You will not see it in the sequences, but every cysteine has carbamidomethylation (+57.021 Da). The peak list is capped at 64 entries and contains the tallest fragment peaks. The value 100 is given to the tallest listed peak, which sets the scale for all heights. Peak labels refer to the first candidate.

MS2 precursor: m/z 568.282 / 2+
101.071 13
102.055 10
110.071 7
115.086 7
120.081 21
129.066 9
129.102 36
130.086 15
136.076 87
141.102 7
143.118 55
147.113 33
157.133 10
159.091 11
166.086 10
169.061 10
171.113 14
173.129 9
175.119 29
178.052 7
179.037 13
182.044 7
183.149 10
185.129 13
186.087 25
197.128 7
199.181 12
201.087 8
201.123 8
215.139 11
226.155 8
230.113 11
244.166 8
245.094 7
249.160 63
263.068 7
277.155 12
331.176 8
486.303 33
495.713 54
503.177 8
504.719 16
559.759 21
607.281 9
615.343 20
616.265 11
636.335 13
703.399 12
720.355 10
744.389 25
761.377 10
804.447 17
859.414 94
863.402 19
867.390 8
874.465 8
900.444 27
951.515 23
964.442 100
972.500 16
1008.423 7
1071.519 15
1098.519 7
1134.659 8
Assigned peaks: y7 (859.414); immonium Y (136.076); a2 (249.160); y4 (486.303); y1 (175.119); y6 (744.389); y5 (615.343); y8 (972.500); b2 (277.155); immonium E (102.055)
Candidates, best first:
1. YLDEEPTIR (almost certain, 99%)
Mods: none
Monoisotopic mass: 1134.5557 Da
Matched intensity: 32%
Backbone bonds with an ion: 6 of 8
Neutral mass: 1134.549 Da

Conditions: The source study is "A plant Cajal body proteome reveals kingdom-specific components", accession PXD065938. The analysed material came from Nicotiana benthamiana. Conditions of this sample: material: leaf nuclear fractions and isolated Cajal bodies; extract: fluorescence-activated sorted nuclei and particles, crosslink reversed; method: label-free, Orbitrap Exploris 480, top20 HCD; pooled peak list. Enzyme: trypsin. Fragment m/z values are singly charged equivalents where a charge could be assigned, and as recorded otherwise.